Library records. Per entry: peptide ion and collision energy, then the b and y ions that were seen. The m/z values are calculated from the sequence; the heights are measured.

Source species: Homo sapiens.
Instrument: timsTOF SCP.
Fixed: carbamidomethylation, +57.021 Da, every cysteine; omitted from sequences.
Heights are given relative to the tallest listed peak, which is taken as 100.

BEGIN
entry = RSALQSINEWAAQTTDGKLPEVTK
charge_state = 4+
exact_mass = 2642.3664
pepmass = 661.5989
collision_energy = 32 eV
- 248.160/25 (y2)
- 315.178/23 (b3)
- 322.180/6 (b6(2+))
- 428.262/33 (b4)
- 435.743/26 (b8(2+))
- 500.265/24 (b9(2+))
- 544.303/26 (y10(2+))
- 556.320/34 (b5)
- 573.324/23 (y5)
- 593.304/14 (b10(2+))
- 594.827/20 (y11(2+))
- 628.823/21 (b11(2+))
- 643.352/100 (b6)
- 658.856/13 (y12(2+))
- 686.408/20 (y6)
- 694.375/20 (y13(2+))
- 729.894/41 (y14(2+))
- 756.436/24 (b7)
- 814.503/14 (y7)
- 822.933/34 (y15(2+))
- 870.479/22 (b8)
- 871.525/10 (y8)
- 887.455/18 (y16(2+))
- 944.476/19 (y17(2+))
- 986.552/12 (y9)
- 999.522/16 (b9)
- 1044.534/20 (y19(2+))
- 1087.599/14 (y10)
- 1188.647/9 (y11)
END

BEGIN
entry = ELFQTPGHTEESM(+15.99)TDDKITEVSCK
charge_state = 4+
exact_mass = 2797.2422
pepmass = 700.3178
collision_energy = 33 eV
- 243.134/49 (b2)
- 307.143/51 (y2)
- 390.202/7 (b3)
- 394.175/38 (y3)
- 455.725/73 (b8(2+))
- 482.760/96 (y8(2+))
- 493.244/93 (y4)
- 518.261/67 (b4)
- 540.274/59 (y9(2+))
- 597.787/54 (y10(2+))
- 619.309/39 (b5)
- 622.286/51 (y5)
- 635.291/94 (b11(2+))
- 648.311/55 (y11(2+))
- 678.807/83 (b12(2+))
- 723.334/43 (y6)
- 752.325/67 (b13(2+))
- 829.866/67 (y14(2+))
- 836.418/100 (y7)
- 1011.489/34 (b9)
- 1090.478/63 (y19(2+))
- 1194.567/50 (y10)
- 1295.615/57 (y11)
END

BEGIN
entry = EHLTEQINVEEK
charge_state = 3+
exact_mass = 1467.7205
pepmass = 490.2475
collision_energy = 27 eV
- 380.193/39 (b3)
- 405.198/79 (y3)
- 481.241/42 (b4)
- 504.266/49 (y4)
- 618.309/43 (y5)
- 731.393/22 (y6)
- 738.342/100 (b6)
- 851.426/32 (b7)
- 859.452/34 (y7)
END

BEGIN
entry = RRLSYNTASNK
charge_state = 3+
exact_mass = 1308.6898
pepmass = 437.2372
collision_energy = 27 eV
- 257.166/77 (b4(2+))
- 261.156/41 (y2)
- 348.188/52 (y3)
- 395.720/70 (b6(2+))
- 419.225/18 (y4)
- 446.243/58 (b7(2+))
- 481.762/100 (b8(2+))
- 499.251/5 (y9(2+))
- 520.273/64 (y5)
- 525.278/76 (b9(2+))
- 582.299/99 (b10(2+))
- 634.315/32 (y6)
- 676.389/42 (b5)
- 797.379/48 (y7)
- 962.517/25 (b8)
END

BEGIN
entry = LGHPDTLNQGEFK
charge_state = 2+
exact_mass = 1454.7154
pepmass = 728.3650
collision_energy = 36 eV
- 294.181/47 (y2)
- 308.172/93 (b3)
- 423.224/76 (y3)
- 480.245/52 (y4)
- 621.299/91 (b6)
- 722.347/72 (y6)
- 936.479/64 (y8)
- 976.485/100 (b9)
- 1033.506/17 (b10)
- 1148.558/46 (y10)
END

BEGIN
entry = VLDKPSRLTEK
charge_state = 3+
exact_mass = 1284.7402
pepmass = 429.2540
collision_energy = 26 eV
- 276.155/12 (y2)
- 328.187/24 (b3)
- 377.203/20 (y3)
- 415.740/26 (y7(2+))
- 455.279/27 (b8(2+))
- 456.282/14 (b4)
- 479.788/63 (y8(2+))
- 490.287/7 (y4)
- 537.301/100 (y9(2+))
- 570.325/21 (b10(2+))
- 593.843/64 (y10(2+))
- 646.388/20 (y5)
- 733.420/11 (y6)
- 830.473/91 (y7)
- 958.568/16 (y8)
- 1073.595/8 (y9)
END

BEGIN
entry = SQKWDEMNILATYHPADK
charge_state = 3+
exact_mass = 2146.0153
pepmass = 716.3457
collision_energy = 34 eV
- 216.098/65 (b2)
- 262.140/74 (y2)
- 333.177/36 (y3)
- 344.193/51 (b3)
- 416.203/80 (y7(2+))
- 430.230/100 (y4)
- 451.722/81 (y8(2+))
- 453.195/70 (b7(2+))
- 508.264/32 (y9(2+))
- 510.216/60 (b8(2+))
- 530.272/30 (b4)
- 566.758/62 (b9(2+))
- 567.289/49 (y5)
- 621.828/58 (y11(2+))
- 623.300/62 (b10(2+))
- 645.299/60 (b5)
- 658.819/41 (b11(2+))
- 687.348/75 (y12(2+))
- 730.352/31 (y6)
- 774.342/33 (b6)
- 831.400/43 (y7)
- 902.422/56 (y15(2+))
- 902.437/58 (y8)
- 905.382/32 (b7)
- 966.470/27 (y16(2+))
- 1000.962/41 (b17(2+))
- 1015.521/19 (y9)
- 1019.425/98 (b8)
- 1128.605/38 (y10)
- 1132.509/37 (b9)
END

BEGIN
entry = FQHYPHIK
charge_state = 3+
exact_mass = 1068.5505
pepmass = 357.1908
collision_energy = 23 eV
- 397.256/77 (y3)
- 397.719/91 (y6(2+))
- 405.688/94 (b6(2+))
- 413.193/93 (b3)
- 494.309/100 (y4)
- 657.372/76 (y5)
- 810.368/14 (b6)
END

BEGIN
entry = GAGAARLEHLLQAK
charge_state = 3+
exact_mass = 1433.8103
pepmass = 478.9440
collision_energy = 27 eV
- 346.208/40 (y3)
- 355.221/100 (y6(2+))
- 459.293/41 (y4)
- 545.312/43 (b11(2+))
- 572.377/36 (y5)
- 589.854/69 (y10(2+))
- 653.883/65 (y12(2+))
- 709.436/38 (y6)
- 726.389/50 (b8)
END